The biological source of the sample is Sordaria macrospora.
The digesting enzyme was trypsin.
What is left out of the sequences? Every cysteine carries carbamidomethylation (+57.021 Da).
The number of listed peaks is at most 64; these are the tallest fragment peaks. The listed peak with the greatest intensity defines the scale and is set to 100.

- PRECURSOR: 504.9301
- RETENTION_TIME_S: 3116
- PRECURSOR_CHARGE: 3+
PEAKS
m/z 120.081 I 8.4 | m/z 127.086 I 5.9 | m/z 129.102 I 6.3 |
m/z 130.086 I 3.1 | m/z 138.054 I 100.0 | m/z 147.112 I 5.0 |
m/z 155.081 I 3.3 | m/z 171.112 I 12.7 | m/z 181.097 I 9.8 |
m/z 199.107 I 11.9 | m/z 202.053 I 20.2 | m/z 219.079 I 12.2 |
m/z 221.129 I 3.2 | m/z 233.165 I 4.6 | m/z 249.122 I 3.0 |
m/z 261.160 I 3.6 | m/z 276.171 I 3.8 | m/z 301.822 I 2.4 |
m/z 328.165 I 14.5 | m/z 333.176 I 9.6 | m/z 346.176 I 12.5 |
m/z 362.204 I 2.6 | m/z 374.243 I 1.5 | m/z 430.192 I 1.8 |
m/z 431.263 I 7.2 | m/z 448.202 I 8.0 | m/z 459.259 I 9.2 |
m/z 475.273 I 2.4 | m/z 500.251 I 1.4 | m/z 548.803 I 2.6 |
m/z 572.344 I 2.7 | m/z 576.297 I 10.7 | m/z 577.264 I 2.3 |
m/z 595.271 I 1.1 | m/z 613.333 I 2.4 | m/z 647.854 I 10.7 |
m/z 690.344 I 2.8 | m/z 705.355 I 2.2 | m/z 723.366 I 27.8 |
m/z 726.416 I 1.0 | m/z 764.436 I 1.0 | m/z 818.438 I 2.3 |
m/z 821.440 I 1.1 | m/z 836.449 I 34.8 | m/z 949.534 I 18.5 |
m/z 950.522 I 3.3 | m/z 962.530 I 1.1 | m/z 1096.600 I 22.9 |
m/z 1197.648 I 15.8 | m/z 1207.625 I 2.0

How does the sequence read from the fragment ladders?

Precursor (3+) at m/z 504.9301: neutral mass 1511.768 Da.

y series, reading in from the C-terminus, initial value water plus a proton (19.018):
y1 147.112: +128.094 = K
y(n) 333.176: +186.064 = possibly W, or A + D, or E + G
y(n) 448.202: +115.026 = D
y(n) 576.297: +128.095 = K
y(n) 723.366: +147.069 = F
y(n) 836.449: +113.083 = L/I
y(n) 949.534: +113.085 = L/I
y(n) 1096.600: +147.066 = F
y(n) 1197.648: +101.048 = T
Remaining mass between the last y ion and MH+: 315.13 = possibly E + W

What the steps support is {315.13}TFLLFKD{186.064}K; they leave the rest open. L = Leu or Ile.

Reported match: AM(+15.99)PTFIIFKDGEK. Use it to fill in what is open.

The gap of 315.13 is AM(+15.99)P, calculated 315.125.
The gap of 186.064 is GE, calculated 186.064.
Its calculated mass is 1511.769 Da, and the precursor gives 1511.768.

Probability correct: 0.99
Matched peaks: 147.11 = y1 | 333.18 = y3 | 448.20 = y4 | 576.30 = y5 | 723.37 = y6 | 836.45 = y7 | 949.53 = y8 | 475.27 = y8²⁺ | 1096.60 = y9 | 548.80 = y9²⁺ | 1197.65 = y10 | 647.85 = y11²⁺ | 219.08 = b2 | 129.10 = y1-H2O | 130.09 = y1-NH3 | 430.19 = y4-H2O | 705.36 = y6-H2O | 818.44 = y7-H2O | 155.08 = b2-CH4SO | 500.25 = b5-CH4SO | 613.33 = b6-CH4SO | 726.42 = b7-CH4SO | 171.11 = internal-PT-CO | 181.10 = internal-PT-H2O | 199.11 = internal-PT | 221.13 = internal-TF-CO | 233.17 = internal-FI-CO | 249.12 = internal-TF | 261.16 = internal-FI | 276.17 = internal-FK | 328.17 = internal-PTF-H2O | 346.18 = internal-PTF | 362.20 = internal-TFI | 374.24 = internal-FII | 459.26 = internal-PTFI | 572.34 = internal-PTFII | 120.08 = immonium F